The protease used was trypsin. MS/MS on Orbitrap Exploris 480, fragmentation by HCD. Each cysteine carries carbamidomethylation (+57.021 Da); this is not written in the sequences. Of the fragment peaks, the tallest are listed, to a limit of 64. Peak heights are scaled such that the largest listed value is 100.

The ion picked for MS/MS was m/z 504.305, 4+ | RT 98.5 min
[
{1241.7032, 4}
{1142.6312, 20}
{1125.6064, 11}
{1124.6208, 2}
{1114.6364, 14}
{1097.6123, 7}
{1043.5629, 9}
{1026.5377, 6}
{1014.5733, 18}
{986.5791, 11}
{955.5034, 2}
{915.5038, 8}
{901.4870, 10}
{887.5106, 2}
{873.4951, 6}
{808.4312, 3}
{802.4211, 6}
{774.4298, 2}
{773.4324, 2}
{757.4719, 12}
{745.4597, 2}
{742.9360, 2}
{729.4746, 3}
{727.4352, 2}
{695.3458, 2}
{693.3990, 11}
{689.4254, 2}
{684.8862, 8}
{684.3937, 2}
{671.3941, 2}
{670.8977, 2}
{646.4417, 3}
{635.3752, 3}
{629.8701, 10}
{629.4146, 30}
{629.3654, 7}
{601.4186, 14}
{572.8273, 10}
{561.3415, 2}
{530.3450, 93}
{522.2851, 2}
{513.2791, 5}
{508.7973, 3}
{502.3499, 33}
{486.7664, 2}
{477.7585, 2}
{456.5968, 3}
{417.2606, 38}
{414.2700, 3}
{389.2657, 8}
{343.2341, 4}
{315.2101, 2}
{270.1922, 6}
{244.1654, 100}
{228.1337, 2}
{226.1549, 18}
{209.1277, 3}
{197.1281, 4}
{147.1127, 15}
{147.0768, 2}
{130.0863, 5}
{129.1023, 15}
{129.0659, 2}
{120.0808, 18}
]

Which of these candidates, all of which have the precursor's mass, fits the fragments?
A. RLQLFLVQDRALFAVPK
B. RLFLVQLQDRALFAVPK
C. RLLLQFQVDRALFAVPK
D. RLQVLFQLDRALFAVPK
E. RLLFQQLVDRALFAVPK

B
Counting the matched b and y ions gives 12 for A, 20 for B, 11 for C, 13 for D and 13 for E.

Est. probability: 99%
Peak identities: 147.1127: y1 +K, 244.1654: y2 +P, 343.2341: y3 +V, 414.2700: y4 +A, 561.3415: y5 +F, 745.4597: y7 +AL, 508.7973: y9^2 +DR, 572.8273: y10^2 +Q, 629.3654: y11^2 +L, 693.3990: y12^2 +Q, 742.9360: y13^2 +V, 270.1922: b2 +RL, 417.2606: b3 +F, 530.3450: b4 +L, 629.4146: b5 +V, 315.2101: b5^2, 757.4719: b6 +Q, 635.3752: b10^2, 670.8977: b11^2 +A, 727.4352: b12^2 +L, 129.1023: y1-H2O, 130.0863: y1-NH3, 226.1549: y2-H2O, 684.3937: y12-H2O^2, 684.8862: y12-NH3^2, 389.2657: a3, 502.3499: a4, 601.4186: a5, 729.4746: a6, 197.1281: int. VP, 228.1337: int. VQ, 513.2791: int. LQDR, 120.0808: Imm-F, 629.8701: y11^2 M+1, 671.3941: b11^2 M+1